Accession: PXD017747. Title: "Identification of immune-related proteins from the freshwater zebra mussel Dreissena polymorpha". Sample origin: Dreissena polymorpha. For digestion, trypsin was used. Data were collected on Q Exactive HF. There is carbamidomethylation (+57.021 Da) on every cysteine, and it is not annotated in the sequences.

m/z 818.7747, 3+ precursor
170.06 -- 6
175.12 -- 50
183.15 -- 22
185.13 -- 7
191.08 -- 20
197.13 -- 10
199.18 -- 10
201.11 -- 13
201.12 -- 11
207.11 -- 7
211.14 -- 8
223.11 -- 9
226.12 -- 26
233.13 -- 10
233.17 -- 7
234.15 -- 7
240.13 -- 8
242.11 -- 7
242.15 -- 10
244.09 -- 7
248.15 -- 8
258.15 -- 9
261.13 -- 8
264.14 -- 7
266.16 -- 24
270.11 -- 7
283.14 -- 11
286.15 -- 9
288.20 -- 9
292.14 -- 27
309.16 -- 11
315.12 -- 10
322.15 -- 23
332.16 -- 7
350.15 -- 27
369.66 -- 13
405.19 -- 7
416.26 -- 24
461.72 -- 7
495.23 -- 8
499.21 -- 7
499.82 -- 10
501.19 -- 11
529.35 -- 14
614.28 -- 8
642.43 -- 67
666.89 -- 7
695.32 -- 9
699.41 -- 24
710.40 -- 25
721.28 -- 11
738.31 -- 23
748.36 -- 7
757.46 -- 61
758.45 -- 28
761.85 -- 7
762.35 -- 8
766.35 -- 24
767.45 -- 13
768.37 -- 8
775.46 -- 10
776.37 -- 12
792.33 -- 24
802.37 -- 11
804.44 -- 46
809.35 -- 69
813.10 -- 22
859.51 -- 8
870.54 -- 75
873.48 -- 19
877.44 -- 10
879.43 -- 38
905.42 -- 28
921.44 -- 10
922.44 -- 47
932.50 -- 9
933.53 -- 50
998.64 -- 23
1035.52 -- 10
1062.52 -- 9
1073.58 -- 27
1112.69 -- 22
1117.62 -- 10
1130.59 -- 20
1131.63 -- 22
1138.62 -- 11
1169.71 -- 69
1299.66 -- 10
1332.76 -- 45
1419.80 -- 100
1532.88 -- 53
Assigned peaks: 175.12 y1; 185.13 int(AI); 201.12 int(IS); 242.15 int(LQ); 244.09 int(QD); 286.15 y2-NH3; 292.14 b2-NH3; 309.16 b2; 369.66 b6^2; 405.19 b7^2; 416.26 y3; 461.72 b8^2; 495.23 b4; 499.82 y8^2; 529.35 y4; 642.43 y5; 666.89 y11^2; 710.40 y12^2; 721.28 b6-NH3; 738.31 b6; 757.46 y6; 792.33 b7-NH3; 809.35 b7; 813.10 p-NH3^3; 870.54 y7; 905.42 b8-NH3; 922.44 b8; 998.64 y8; 1035.52 b9; 1073.58 y19^2; 1112.69 y9; 1169.71 y10; 1332.76 y11; 1419.80 y12; 1532.88 y13
Possible sequences:
* HK(carb)DAQDAIISYGNKLDLLLQR (0.85)
Mods: carbamylation on K2
Elemental formula: C107H176N32O34
Calculated mass: 2453.3027 Da
Mass error: -0.2 ppm
Bonds covered: 16 of 20
Taxon: Dreissena polymorpha
Neutral mass: 2453.302 Da
Stretches of unproven order: H1-K2, D3-A4, Q5-D6, L19-Q20